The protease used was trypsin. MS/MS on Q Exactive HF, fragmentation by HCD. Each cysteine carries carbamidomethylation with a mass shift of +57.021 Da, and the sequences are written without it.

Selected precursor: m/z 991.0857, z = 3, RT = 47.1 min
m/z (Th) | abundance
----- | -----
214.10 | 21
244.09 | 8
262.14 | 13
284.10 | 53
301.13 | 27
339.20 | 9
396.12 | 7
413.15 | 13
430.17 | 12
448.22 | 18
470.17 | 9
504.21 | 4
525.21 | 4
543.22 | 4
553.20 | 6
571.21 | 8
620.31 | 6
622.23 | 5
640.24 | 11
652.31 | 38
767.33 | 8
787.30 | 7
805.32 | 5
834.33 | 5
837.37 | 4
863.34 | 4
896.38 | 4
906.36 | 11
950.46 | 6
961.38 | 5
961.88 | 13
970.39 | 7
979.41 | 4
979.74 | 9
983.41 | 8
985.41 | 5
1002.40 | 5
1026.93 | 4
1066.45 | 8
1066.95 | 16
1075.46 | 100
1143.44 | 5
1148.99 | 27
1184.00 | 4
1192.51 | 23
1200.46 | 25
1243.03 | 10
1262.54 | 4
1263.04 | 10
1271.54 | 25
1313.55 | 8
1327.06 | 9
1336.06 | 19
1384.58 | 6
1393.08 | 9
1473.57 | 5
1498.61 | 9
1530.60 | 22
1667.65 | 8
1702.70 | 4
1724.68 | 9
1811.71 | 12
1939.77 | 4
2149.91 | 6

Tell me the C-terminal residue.
Lysine, symbol K.

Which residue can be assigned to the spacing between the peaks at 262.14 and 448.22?
A difference of 186.08 is observed; it matches tryptophan (W), residue mass 186.08.

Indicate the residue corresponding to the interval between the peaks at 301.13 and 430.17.
A difference of 129.04 is observed; it matches glutamate (E), residue mass 129.04.

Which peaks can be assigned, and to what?
244.09 internal NE | 262.14 y2 | 284.10 b2-NH3 | 301.13 b2 | 339.20 internal PIQ | 413.15 b3-NH3 | 430.17 b3 | 448.22 y3 | 470.17 b4-NH3 | 571.21 b5-NH3 | 620.31 internal PIQSGH | 652.31 y5 | 805.32 b7-NH3 | 834.33 y14++ | 896.38 y7 | 906.36 y16++ | 961.38 y17-H2O++ | 961.88 y17-NH3++ | 970.39 y17++ | 983.41 y8 | 985.41 prec-NH3+++ | 1026.93 y18++ | 1066.45 y19-H2O++ | 1066.95 y19-NH3++ | 1075.46 y19++ | 1143.44 y9 | 1148.99 y20++ | 1184.00 y21-NH3++ | 1192.51 y21++ | 1200.46 y10 | 1243.03 y22++ | 1263.04 y23-NH3++ | 1271.54 y23++ | 1313.55 y11 | 1327.06 y24-H2O++ | 1336.06 y24++ | 1384.58 y25-NH3++ | 1393.08 y25++ | 1473.57 y12 | 1530.60 y13 | 1667.65 y14 | 1724.68 y15 | 1811.71 y16 | 1939.77 y17 | 2149.91 y19

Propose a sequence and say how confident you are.
WNEGTSFPIQSGHGCIGCSEDGFWDK
Probability: 99%

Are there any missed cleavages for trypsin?
None present.